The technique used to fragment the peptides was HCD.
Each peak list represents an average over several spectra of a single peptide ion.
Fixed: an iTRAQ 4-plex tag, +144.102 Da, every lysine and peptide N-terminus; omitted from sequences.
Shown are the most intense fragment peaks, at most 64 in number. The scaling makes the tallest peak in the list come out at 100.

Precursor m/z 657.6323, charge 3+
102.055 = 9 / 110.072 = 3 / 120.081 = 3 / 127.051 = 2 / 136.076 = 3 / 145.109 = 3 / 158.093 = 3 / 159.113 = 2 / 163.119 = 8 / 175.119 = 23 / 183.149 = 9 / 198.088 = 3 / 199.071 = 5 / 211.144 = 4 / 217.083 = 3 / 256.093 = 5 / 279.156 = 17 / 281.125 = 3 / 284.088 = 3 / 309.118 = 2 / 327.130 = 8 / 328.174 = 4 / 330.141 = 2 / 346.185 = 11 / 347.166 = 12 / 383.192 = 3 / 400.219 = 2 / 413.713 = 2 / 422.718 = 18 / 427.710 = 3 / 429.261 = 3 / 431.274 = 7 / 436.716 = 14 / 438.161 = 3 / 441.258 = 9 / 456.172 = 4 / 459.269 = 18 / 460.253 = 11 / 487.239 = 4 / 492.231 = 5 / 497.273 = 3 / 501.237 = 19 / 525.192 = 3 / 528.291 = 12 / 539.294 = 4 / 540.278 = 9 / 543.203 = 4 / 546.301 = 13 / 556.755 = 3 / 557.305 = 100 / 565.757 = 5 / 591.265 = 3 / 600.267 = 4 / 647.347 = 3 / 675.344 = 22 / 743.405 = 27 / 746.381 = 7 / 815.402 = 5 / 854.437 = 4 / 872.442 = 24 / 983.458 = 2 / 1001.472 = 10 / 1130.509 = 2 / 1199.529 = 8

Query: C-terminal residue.
It is arginine (R).

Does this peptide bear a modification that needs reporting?
Yes, it has phosphorylation on S8.

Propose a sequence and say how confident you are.
GGSISEAS(+79.97)GEESVPLGDR
Estimated probability: 0.99

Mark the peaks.
175.12 y1, 347.17 y3, 460.25 y4, 557.31 y5, 279.16 y5++, 743.41 y7, 872.44 y8, 346.19 b3, 459.27 b4, 546.30 b5, 675.34 b6, 746.38 b7, 158.09 y1-NH3, 330.14 y3-NH3, 539.29 y5-H2O, 540.28 y5-NH3, 854.44 y8-H2O, 328.17 b3-H2O, 441.26 b4-H2O, 528.29 b5-H2O, 815.40 b8-H3PO4, 1130.51 b11-H3PO4, 431.27 a4, 647.35 a6, 183.15 int. PL-CO, 199.07 int. SE-H2O, 211.14 int. PL, 217.08 int. SE, 383.19 int. PLGD, 102.06 imm. E, 145.11 whole tag

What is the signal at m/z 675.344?
The peak at m/z 675.344 is b6: the first 6 residues (GGSISE), charge 1+.

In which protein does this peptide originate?
Junctional sarcoplasmic reticulum protein 1 (Jsrp1, Q3MI48), residues 221 to 238.